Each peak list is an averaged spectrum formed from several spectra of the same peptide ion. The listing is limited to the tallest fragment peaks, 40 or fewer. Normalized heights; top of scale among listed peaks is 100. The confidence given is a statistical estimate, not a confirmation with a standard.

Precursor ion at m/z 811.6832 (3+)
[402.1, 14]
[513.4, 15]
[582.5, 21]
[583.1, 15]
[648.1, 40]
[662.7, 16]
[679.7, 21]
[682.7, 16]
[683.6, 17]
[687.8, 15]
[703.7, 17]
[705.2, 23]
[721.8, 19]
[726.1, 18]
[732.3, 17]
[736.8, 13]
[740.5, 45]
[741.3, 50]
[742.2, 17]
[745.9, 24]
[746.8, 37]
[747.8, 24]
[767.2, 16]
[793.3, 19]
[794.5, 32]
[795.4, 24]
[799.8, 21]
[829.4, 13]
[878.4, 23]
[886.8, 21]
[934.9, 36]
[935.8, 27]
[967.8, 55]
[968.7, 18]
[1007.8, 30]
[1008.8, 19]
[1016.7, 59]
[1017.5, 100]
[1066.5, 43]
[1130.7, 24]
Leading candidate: [+42.0106]-MEVYNDDTEMRS[+79.9663]PETQPIK[+28.0313]
Certainty: 0.80
Could also be: [+42.0106]-MEVYNDDTEMRSPET[+79.9663]QPIK[+28.0313], probability 0.15
Annotation (first sequence): 513.4 [y4], 582.5 [y9++], 648.1 [y10++], 679.7 [b5], 705.2 [b11-H2O++], 794.5 [b6], 878.4 [y14++], 934.9 [y15++], 967.8 [y16-H3PO4++], 1007.8 [y8], 1008.8 [y8 isotope], 1016.7 [y16++], 1017.5 [y17-H3PO4++], 1066.5 [y17++]

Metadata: Origin (species): Arabidopsis thaliana. The peptide ions were fragmented by CID. The fragment scans are low resolution (about ±0.5 m/z).